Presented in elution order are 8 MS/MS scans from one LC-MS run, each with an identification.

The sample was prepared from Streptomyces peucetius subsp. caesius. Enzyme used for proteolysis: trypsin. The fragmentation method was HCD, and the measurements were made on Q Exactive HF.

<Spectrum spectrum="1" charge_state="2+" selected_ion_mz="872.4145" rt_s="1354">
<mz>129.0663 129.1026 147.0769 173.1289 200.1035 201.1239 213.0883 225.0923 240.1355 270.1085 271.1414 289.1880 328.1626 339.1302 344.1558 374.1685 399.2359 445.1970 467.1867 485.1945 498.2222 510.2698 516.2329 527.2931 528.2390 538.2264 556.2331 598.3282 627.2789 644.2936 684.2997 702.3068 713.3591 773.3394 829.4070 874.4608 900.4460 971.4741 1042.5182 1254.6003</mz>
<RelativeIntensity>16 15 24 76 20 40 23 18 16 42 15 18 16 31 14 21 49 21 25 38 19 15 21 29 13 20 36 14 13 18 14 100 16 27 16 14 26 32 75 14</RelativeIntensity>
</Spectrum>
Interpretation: SIEDAQKGAAAPDGSQAGA
How sure: 99%
Error: +4.2 ppm
Peak annotations:
y_2-H2O 129.0663
y_2 147.0769
a_2 173.1289
y_3-H2O 200.1035
b_2 201.1239
int(PD) 213.0883
int(AAP) 240.1355
int(PDG) 270.1085
int(GAAA) 271.1414
y_4-H2O 328.1626
int(GSQA) 344.1558
b_4 445.1970
b_5-H2O 498.2222
b_5 516.2329
b_6 644.2936
y_8-H2O 684.2997
y_8 702.3068
y_9 773.3394
b_8 829.4070
b_9 900.4460
b_10 971.4741
b_11 1042.5182
b_13 1254.6003

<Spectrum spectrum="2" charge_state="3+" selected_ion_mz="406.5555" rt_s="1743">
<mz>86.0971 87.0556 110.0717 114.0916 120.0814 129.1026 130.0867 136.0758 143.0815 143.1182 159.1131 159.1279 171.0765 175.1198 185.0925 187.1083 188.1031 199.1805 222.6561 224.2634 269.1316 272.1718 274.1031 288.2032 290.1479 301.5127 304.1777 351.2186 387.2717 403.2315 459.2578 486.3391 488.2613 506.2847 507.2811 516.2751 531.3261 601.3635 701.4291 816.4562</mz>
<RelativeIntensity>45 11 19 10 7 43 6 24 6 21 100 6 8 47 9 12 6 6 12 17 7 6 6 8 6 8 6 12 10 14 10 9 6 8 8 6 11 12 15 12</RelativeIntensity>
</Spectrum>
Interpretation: SVNTDGLKLDR
How sure: 99%
Error: +2.9 ppm | Protein's organism: Streptomyces peucetius
Peak annotations:
Imm-L/I 86.0971
Imm-N 87.0556
a_2 159.1131
y_1 175.1198
b_2 187.1083
int(TDG) 274.1031
y_2 290.1479
y_6²⁺ 351.2186
y_3 403.2315
y_8²⁺ 459.2578
y_9-H2O²⁺ 507.2811
y_9²⁺ 516.2751
y_4 531.3261
y_6 701.4291
y_7 816.4562

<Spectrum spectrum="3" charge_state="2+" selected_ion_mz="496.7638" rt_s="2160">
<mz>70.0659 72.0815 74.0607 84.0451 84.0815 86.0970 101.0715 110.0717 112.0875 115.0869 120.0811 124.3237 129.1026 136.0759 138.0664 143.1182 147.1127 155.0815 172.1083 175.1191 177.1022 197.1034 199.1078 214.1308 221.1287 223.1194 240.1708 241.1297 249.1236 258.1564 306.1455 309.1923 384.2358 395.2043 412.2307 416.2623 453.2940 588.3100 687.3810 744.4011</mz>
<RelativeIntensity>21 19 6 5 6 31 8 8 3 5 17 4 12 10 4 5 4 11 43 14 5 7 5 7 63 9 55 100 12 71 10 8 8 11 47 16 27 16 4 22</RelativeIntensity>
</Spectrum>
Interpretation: TFGVGDGALR
How sure: 99%
Error: +4.4 ppm | Protein's organism: Streptomyces peucetius
Peak annotations:
Imm-V 72.0815
a_1 74.0607
Imm-L/I 86.0970
Imm-R-NH3 112.0875
Imm-F 120.0811
y_1 175.1191
a_2 221.1287
b_2 249.1236
b_3 306.1455
y_4 416.2623
y_6 588.3100
y_7 687.3810
y_8 744.4011

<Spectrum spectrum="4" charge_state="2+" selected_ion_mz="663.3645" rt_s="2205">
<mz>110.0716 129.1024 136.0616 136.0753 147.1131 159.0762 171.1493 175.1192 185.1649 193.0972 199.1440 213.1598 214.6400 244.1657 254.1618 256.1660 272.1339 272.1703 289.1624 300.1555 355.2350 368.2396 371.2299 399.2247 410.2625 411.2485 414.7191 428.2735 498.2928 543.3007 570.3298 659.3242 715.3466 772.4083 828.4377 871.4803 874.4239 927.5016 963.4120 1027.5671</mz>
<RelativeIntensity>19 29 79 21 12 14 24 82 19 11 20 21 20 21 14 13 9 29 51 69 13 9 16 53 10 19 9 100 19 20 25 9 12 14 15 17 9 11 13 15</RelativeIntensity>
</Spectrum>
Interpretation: ADLVVLGDDPRR
How sure: 99%
Error: +3.4 ppm | Protein's organism: Streptomyces peucetius
Peak annotations:
a_2 159.0762
int(VV-CO) 171.1493
y_1 175.1192
int(LV-CO) 185.1649
int(VV) 199.1440
int(LV) 213.1598
int(PR) 254.1618
b_3 300.1555
a_4 371.2299
b_4 399.2247
y_3-H2O 410.2625
y_3-NH3 411.2485
y_7²⁺ 414.7191
y_3 428.2735
b_5 498.2928
y_4 543.3007
y_10²⁺ 570.3298
y_6 715.3466
y_7 828.4377
y_8 927.5016

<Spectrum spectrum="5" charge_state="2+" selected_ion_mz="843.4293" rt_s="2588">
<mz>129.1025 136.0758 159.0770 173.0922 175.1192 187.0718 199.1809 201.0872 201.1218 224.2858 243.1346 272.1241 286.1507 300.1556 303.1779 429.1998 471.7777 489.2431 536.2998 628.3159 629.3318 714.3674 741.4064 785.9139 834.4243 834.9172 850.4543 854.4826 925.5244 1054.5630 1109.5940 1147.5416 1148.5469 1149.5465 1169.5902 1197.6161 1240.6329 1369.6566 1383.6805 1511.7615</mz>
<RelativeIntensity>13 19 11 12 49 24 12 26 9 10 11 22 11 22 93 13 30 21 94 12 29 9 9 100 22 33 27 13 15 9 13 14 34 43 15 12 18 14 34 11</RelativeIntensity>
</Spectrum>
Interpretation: DALEADEALLRGEQR
How sure: 99%
Error: +3.6 ppm | Protein's organism: Streptomyces peucetius
Peak annotations:
a_2 159.0770
int(EA-CO) 173.0922
y_1 175.1192
b_2 187.0718
int(EA) 201.0872
int(LE) 243.1346
y_2-NH3 286.1507
b_3 300.1556
y_2 303.1779
b_4 429.1998
y_8²⁺ 471.7777
y_4 489.2431
y_9²⁺ 536.2998
y_5-NH3 628.3159
y_11²⁺ 629.3318
y_6-NH3 741.4064
y_14²⁺ 785.9139
precursor-H2O²⁺ 834.4243
precursor-NH3²⁺ 834.9172
y_7-NH3 854.4826
y_8-NH3 925.5244
y_9-NH3 1054.5630
y_10-NH3 1169.5902
b_11 1197.6161
y_11-NH3 1240.6329
b_13 1383.6805

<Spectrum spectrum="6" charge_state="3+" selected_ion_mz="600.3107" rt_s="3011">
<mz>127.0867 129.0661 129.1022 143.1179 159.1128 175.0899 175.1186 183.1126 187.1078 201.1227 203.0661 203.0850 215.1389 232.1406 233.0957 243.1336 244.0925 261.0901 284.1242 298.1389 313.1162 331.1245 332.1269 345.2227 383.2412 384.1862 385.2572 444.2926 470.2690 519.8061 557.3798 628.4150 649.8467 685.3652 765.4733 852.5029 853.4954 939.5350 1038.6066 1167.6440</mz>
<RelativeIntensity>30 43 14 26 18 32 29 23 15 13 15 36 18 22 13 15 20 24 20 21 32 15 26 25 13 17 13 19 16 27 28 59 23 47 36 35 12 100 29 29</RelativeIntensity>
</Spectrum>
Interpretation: GADSVAMEVSSHALVLGR
How sure: 99%
Error: +3.3 ppm | Protein's organism: Streptomyces peucetius
Peak annotations:
b_2 129.0661
int(SV-CO) 159.1128
int(AM-CO) 175.0899
y_1 175.1186
int(SV) 187.1078
int(DS) 203.0661
int(AM) 203.0850
y_2 232.1406
int(ME-CO) 233.0957
b_3 244.0925
int(ME) 261.0901
b_4-H2O 313.1162
b_4 331.1245
int(AME) 332.1269
y_3 345.2227
y_7²⁺ 383.2412
y_4 444.2926
y_9²⁺ 470.2690
y_10²⁺ 519.8061
y_5 557.3798
y_6 628.4150
y_12²⁺ 649.8467
y_13²⁺ 685.3652
y_7 765.4733
y_8 852.5029
y_9 939.5350
y_10 1038.6066
y_11 1167.6440

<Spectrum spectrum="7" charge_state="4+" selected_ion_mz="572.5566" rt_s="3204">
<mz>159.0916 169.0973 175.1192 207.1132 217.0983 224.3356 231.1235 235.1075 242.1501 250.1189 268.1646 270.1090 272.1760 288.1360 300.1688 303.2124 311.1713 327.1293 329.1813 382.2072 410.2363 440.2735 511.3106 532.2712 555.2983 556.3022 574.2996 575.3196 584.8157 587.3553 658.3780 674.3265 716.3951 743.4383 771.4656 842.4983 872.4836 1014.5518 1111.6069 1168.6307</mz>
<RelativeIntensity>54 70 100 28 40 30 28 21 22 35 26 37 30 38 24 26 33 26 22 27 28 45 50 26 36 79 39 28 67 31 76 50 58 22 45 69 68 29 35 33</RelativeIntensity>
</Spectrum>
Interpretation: FSALGVPAVNYGPGDALFAHKR
How sure: 99%
Error: +2.8 ppm | Protein's organism: Streptomyces peucetius
Peak annotations:
int(PA) 169.0973
y_1 175.1192
a_2 207.1132
b_2-H2O 217.0983
b_2 235.1075
int(ALG) 242.1501
int(VPA) 268.1646
int(PGD) 270.1090
b_3-H2O 288.1360
y_2 303.2124
int(GPGD) 327.1293
int(PAVN) 382.2072
y_3 440.2735
y_4 511.3106
y_10²⁺ 556.3022
b_6 575.3196
y_11²⁺ 584.8157
y_5 658.3780
y_6 771.4656
y_7 842.4983
y_9 1014.5518
y_10 1111.6069
y_11 1168.6307
Further peaks fit a co-eluting peptide: TGLGVEALLDR, charge 2, m/z 572.32; its peaks: b_4 329.1813, y_5 587.3553, y_6 716.3951, y_8 872.4836

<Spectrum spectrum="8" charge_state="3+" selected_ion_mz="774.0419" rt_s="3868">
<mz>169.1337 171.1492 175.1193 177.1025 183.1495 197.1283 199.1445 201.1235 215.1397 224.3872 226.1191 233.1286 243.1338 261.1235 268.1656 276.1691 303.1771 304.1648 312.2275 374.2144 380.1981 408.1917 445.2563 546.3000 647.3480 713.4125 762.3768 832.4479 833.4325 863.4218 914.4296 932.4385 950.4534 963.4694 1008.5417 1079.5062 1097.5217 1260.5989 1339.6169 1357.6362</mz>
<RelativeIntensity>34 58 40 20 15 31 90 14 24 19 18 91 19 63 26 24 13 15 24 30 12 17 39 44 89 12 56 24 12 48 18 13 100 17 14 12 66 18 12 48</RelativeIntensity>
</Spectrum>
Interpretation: VVIFGAGMGMPYFSTDTTAAQR
How sure: 99%
Error: +0.5 ppm | Protein's organism: Streptomyces peucetius
Peak annotations:
a_2 171.1492
y_1 175.1193
b_2 199.1445
int(PY-CO) 233.1286
int(PY) 261.1235
y_2 303.1771
b_3 312.2275
y_3 374.2144
int(PYF) 408.1917
y_4 445.2563
y_5 546.3000
y_6 647.3480
y_7 762.3768
b_9 832.4479
y_8 863.4218
y_9-H2O 932.4385
y_9 950.4534
b_10 963.4694
y_10-H2O 1079.5062
y_10 1097.5217
y_11 1260.5989
y_12-H2O 1339.6169
y_12 1357.6362